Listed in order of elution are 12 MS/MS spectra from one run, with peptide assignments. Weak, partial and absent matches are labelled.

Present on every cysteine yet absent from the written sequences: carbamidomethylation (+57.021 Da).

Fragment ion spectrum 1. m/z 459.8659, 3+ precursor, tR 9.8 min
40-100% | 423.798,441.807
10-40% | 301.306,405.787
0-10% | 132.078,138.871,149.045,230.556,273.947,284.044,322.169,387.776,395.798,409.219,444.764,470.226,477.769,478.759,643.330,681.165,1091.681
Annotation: y3 at 409.22, y5 at 643.33, y5^2 at 322.17, y8-NH3^2 at 470.23
Putative peptide: NCM[Oxidation]QANPHYAR 0.60

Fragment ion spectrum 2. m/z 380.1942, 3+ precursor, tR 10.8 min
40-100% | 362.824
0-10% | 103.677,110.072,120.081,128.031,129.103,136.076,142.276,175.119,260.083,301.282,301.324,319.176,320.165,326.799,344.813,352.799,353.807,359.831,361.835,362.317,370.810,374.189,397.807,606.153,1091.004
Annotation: no assignments
Putative peptide: not identified

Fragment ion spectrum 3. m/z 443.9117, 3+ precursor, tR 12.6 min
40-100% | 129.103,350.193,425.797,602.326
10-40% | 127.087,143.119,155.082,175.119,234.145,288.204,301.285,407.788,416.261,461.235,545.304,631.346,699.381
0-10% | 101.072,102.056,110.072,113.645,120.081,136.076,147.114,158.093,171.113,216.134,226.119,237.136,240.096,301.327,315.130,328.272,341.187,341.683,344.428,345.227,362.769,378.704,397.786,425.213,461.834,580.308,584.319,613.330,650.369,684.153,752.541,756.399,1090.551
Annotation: y1 at 175.12, y2 at 288.20, y3 at 416.26, y4 at 545.30, y5 at 602.33, y6 at 699.38, y6^2 at 350.19, y7 at 756.40, y7^2 at 378.70, y11^2 at 580.31, b2 at 171.11, b7 at 631.35, y1-NH3 at 158.09, y5-H2O at 584.32, y6-H2O^2 at 341.19, y6-NH3^2 at 341.68, b7-H2O at 613.33, a2 at 143.12, int GP-CO at 127.09, int GP at 155.08, int KS at 216.13, int GEQ at 315.13, Imm-Q at 101.07, Imm-E at 102.06
Putative peptide: AVKSSTGPGEQLR 0.99

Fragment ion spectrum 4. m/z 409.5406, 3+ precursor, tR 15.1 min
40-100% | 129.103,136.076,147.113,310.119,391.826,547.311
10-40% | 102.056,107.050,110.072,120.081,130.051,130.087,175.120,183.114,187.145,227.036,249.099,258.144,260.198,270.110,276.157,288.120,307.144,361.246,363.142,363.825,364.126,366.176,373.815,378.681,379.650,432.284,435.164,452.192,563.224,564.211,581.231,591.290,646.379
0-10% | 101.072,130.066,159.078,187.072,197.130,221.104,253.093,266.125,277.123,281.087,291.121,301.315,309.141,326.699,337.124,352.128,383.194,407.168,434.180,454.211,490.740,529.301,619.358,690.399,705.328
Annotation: y1 at 147.11, y2 at 260.20, y3 at 361.25, y4 at 432.28, y5 at 547.31, y6 at 646.38, b2 at 266.13, b4 at 452.19, b5 at 581.23, b5^2 at 291.12, y1-H2O at 129.10, y1-NH3 at 130.09, y5-H2O at 529.30, b2-NH3 at 249.10, b3-H2O at 363.14, b3-NH3 at 364.13, b4-H2O at 434.18, b4-NH3 at 435.16, b5-H2O at 563.22, b5-NH3 at 564.21, a1 at 101.07, int DAT-H2O at 270.11, int DAT at 288.12, Imm-E at 102.06, Imm-H at 110.07
Putative peptide: QHDAEVDATLK 0.99

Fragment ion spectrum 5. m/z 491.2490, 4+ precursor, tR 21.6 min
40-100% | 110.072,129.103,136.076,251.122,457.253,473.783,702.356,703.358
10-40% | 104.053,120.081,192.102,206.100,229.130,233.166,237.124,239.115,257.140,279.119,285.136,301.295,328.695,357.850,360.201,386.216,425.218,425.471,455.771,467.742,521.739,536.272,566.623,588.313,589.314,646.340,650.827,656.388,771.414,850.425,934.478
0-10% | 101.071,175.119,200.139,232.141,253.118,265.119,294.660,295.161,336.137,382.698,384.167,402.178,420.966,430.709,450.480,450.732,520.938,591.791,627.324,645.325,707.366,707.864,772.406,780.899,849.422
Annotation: y1 at 175.12, y2 at 232.14, y3 at 360.20, y4 at 457.25, y4^2 at 229.13, y6 at 656.39, y6^2 at 328.70, y7 at 771.41, y8 at 934.48, y8^2 at 467.74, y9^2 at 536.27, y9^3 at 357.85, y11^2 at 650.83, y12^2 at 707.37, y13^2 at 780.90, y13^3 at 520.94, y14^3 at 566.62, y14^4 at 425.22, y15^4 at 450.48, b2 at 265.12, b3 at 402.18, y10-NH3^2 at 591.79, b3-H2O at 384.17, a2 at 237.12, int AK at 200.14, int TH at 239.12, int HF-CO at 257.14, int HF at 285.14, Imm-Q at 101.07, Imm-H at 110.07, Imm-F at 120.08, Imm-Y at 136.08, y14^4 iso1 at 425.47, y15^4 iso1 at 450.73, y12^2 iso1 at 707.86
Putative peptide: YTHFLTQHYDAKPQGR 0.99

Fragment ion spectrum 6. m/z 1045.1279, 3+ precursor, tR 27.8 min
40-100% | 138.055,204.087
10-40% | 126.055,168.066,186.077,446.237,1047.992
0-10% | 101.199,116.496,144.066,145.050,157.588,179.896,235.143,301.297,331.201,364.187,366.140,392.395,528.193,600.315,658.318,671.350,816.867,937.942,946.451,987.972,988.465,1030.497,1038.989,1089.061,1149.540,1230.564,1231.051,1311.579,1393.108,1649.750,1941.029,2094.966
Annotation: no assignments
Putative peptide: unidentified

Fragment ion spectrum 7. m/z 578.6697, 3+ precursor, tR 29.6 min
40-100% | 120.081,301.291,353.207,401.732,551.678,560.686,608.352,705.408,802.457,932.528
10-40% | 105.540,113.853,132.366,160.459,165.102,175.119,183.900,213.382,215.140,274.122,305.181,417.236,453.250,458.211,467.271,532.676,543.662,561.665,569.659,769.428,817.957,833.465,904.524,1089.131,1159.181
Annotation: y1 at 175.12, y7 at 705.41, y7^2 at 353.21, y8 at 802.46, y8^2 at 401.73, y15^2 at 769.43, y16^2 at 817.96, b6 at 608.35, b9 at 932.53
Putative peptide: VPSARPVPQPPPAAPPR 0.90

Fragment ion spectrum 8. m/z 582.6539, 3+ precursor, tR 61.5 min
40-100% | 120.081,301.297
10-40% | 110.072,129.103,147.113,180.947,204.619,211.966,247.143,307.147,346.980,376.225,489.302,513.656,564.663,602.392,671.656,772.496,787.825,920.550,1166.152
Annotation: y1 at 147.11, y3 at 376.23, y4 at 489.30, y5 at 602.39, y7 at 772.50, y1-H2O at 129.10, Imm-H at 110.07, Imm-F at 120.08
Putative peptide: KHTNCSVFGLLLTQK 0.90

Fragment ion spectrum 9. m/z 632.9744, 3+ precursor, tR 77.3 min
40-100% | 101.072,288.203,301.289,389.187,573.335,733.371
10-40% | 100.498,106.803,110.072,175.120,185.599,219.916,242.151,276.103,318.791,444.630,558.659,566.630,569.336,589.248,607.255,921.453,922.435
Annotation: y1 at 175.12, y2 at 288.20, y5 at 573.34, y6 at 733.37, y8 at 921.45, b2 at 276.10, b3 at 389.19, b5 at 607.26, b5-H2O at 589.25, int QI at 242.15, Imm-Q at 101.07
Putative peptide: M[Oxidation]QISMLQQSTCGLDLR 0.99

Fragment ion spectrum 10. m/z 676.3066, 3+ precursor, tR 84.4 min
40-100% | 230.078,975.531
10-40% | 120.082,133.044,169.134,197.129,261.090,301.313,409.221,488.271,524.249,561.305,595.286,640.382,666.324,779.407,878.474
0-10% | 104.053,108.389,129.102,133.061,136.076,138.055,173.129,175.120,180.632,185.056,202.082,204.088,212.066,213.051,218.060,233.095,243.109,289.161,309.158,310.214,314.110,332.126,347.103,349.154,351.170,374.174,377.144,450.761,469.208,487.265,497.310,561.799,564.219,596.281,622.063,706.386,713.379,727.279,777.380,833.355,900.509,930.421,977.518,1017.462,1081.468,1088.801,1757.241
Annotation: y3 at 351.17, y5 at 561.31, y7 at 777.38, y8^2 at 469.21, y10 at 1081.47, b2 at 261.09, b3 at 374.17, b4 at 487.27, b7 at 833.36, y1-H2O at 129.10, y5-CH4SO at 497.31, y7-CH4SO at 713.38, y10-CH4SO at 1017.46, a2 at 233.10, Imm-M at 104.05, Imm-C(cam) at 133.04
Putative peptide: MELLGCELSGCSEPLGM[Oxidation]K 0.90

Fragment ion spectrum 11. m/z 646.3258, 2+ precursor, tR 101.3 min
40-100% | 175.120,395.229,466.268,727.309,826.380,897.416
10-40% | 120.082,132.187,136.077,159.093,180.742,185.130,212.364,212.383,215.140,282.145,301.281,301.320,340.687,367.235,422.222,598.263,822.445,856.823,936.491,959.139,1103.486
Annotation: y1 at 175.12, y4 at 598.26, y5 at 727.31, y6 at 826.38, y7 at 897.42, b3 at 282.15, b4 at 395.23, b5 at 466.27, a4 at 367.24, int LA at 185.13, Imm-Y at 136.08
Putative peptide: [Gln->pyro-Glu]-QAVLAVEYMER 0.99

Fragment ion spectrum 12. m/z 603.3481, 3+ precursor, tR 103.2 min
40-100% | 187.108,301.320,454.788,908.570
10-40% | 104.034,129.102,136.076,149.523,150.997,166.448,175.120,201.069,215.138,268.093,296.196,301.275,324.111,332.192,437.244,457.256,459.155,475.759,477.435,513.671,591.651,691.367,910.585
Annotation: no assignments
Putative peptide: no confident match

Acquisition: In terms of species, the sample is from Homo sapiens. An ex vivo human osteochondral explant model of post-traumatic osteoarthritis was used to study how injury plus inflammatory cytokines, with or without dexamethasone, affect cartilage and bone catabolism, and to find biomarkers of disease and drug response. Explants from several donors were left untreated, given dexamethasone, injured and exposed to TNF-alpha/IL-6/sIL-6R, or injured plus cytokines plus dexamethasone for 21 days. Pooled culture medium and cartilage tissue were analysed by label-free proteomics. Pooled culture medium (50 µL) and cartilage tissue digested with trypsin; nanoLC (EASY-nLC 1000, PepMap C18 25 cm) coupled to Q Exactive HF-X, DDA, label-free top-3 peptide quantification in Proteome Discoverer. The protease used was trypsin. MS instrument: Q Exactive HF-X | fragmentation: HCD.